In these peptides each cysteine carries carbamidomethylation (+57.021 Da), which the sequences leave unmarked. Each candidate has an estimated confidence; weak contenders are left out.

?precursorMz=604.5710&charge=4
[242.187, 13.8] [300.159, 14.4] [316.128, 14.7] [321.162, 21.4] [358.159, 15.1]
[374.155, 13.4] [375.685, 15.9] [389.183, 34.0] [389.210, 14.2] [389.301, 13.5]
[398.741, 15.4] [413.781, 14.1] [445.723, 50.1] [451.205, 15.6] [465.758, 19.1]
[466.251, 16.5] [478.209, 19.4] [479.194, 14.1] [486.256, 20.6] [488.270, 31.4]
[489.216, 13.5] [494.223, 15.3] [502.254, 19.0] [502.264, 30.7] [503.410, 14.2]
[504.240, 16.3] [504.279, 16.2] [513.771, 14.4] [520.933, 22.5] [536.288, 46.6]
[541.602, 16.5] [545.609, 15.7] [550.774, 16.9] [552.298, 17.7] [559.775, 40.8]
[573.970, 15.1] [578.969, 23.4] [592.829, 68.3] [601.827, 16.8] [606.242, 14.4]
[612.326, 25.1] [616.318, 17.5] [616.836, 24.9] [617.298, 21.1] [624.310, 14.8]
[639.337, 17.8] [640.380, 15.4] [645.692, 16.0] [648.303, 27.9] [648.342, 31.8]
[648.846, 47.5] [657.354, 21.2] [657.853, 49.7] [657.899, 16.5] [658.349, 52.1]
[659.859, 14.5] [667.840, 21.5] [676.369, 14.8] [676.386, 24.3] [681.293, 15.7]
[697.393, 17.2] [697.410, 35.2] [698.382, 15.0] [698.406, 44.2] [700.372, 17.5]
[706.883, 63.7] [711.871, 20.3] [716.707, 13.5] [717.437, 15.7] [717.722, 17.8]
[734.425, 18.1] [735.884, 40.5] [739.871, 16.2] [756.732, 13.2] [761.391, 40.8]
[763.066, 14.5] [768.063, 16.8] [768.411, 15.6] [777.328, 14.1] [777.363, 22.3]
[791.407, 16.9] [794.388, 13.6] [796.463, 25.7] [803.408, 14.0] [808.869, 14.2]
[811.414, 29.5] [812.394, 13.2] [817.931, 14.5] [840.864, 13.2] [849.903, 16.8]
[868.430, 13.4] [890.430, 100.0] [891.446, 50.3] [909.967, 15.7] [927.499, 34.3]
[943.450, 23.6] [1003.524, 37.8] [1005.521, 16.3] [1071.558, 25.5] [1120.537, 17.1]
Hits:
- IPGHEGIGEIVELGSMVGN[Deamidated]HLKK (likely)
Neutral mass: 2414.255 Da
Fragment assignments:
m/z 389.183: internal-LGSM
m/z 398.741: y(7) 2+
m/z 445.723: b(9) 2+
m/z 502.264: b(10) 2+
m/z 536.288: y(10) 2+
m/z 552.298: y(15) 3+
m/z 592.829: y(11) 2+
m/z 616.318: b(12) 2+
m/z 640.380: y(5)
m/z 648.342: y(12)-H2O 2+
m/z 648.846: y(12)-NH3 2+
m/z 657.354: y(12) 2+
m/z 697.393: y(6)
m/z 698.382: y(13)-NH3 2+
m/z 706.883: y(13) 2+
m/z 716.707: y(20) 3+
m/z 735.884: b(15)-H2O 2+
m/z 761.391: b(8)
m/z 768.063: y(22) 3+
m/z 796.463: y(7)
m/z 890.430: b(9)
m/z 927.499: y(8)
m/z 1003.524: b(10)
m/z 1071.558: y(10)

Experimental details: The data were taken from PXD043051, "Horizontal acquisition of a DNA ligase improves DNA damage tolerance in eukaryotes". Source species: Adineta vaga. Recorded for this sample: material: whole animal soluble protein extract. The proteins underwent trypsin digestion. MS/MS acquired on timsTOF Pro.